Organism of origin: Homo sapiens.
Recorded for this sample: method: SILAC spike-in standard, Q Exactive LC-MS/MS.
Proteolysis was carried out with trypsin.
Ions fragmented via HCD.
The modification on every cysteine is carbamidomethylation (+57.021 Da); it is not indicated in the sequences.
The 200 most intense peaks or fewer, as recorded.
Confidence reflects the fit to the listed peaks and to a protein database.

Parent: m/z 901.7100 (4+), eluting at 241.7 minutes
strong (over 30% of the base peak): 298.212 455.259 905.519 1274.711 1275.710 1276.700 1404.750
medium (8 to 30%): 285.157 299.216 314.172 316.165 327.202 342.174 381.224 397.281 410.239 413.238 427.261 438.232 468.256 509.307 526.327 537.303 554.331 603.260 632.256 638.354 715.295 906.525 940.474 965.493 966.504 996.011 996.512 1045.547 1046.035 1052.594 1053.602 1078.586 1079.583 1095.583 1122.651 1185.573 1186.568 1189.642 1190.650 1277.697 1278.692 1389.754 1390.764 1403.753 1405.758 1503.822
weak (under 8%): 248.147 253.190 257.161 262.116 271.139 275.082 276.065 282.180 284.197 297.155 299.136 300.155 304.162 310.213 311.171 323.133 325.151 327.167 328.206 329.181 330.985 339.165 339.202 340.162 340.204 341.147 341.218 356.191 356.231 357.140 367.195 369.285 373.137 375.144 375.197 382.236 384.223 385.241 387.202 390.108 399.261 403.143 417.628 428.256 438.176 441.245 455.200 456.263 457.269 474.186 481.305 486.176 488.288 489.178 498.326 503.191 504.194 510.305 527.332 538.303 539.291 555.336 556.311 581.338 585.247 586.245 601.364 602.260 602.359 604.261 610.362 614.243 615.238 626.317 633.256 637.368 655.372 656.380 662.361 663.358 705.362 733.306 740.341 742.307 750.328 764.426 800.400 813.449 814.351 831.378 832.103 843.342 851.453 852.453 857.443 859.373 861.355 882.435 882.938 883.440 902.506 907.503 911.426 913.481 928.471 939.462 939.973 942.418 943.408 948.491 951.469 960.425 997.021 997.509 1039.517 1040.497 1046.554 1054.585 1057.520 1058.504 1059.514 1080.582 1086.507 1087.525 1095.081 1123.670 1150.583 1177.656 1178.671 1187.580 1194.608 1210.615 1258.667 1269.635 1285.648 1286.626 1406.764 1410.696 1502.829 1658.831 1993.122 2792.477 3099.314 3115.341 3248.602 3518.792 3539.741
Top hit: AVGNIVTGTDEQTQVVLNCDVLSHFPNLLSHPK at M+1
Match probability: 60%
Close rivals: AVGNIVTGTDEQTQ(deam)VVLNCDVLSHFPNLLSHPK (25%); anything else (15%)
Deamidation and a 13C precursor both add about 1 Da.
Species: Homo sapiens; Neutral mass: 3602.811 Da (M+1 peak)
What each peak is (top candidate): 271.139 = internal-VGN, 285.157 = internal-GNI, 311.171 = internal-TQV-H2O, 325.151 = b4-NH3+, 327.202 = internal-NIV, 328.206 = internal-NIV isotope, 329.181 = internal-TQV, 339.202 = y6-NH3++, 341.218 = internal-NLL, 342.174 = b4+, 373.137 = internal-DEQ, 381.224 = y3+, 384.223 = internal-VGNI, 390.108 = internal-NCD, 403.143 = internal-GTDE, 438.232 = b5-NH3+, 455.259 = b5+, 456.263 = b5+ isotope, 457.269 = b5+ 2nd isotope, 468.256 = y4+, 474.186 = internal-TDEQ, 489.178 = internal-NCDV, 503.191 = internal-LNCD, 504.194 = internal-LNCD isotope, 537.303 = b6-NH3+, 538.303 = b6-NH3+ isotope, 554.331 = b6+, 555.336 = b6+ isotope, 581.338 = y5+, 637.368 = b7-H2O+, 638.354 = b7-NH3+, 655.372 = b7+, 656.380 = b7+ isotope, 662.361 = internal-PNLLSH, 663.358 = internal-PNLLSH isotope, 813.449 = b9+, 882.435 = y15++, 882.938 = y15++ isotope, 883.440 = y15++ 2nd isotope, 905.519 = y8+, 906.525 = y8+ isotope, 928.471 = b10+, 939.462 = y16++, 996.011 = y17++, 996.512 = y17++ isotope, 997.021 = y17++ 2nd isotope, 1039.517 = b11-H2O+, 1040.497 = b11-NH3+, 1045.547 = y18++, 1052.594 = y9+, 1053.602 = y9+ isotope, 1057.520 = b11+, 1095.081 = y19++, 1095.583 = y19++ isotope, 1150.583 = y20-NH3++, 1185.573 = b12+, 1186.568 = b12+ isotope, 1187.580 = b12+ 2nd isotope, 1189.642 = y10+, 1190.650 = y10+ isotope, 1258.667 = y11-H2O+, 1286.626 = b13+, 1389.754 = y12+, 1390.764 = y12+ isotope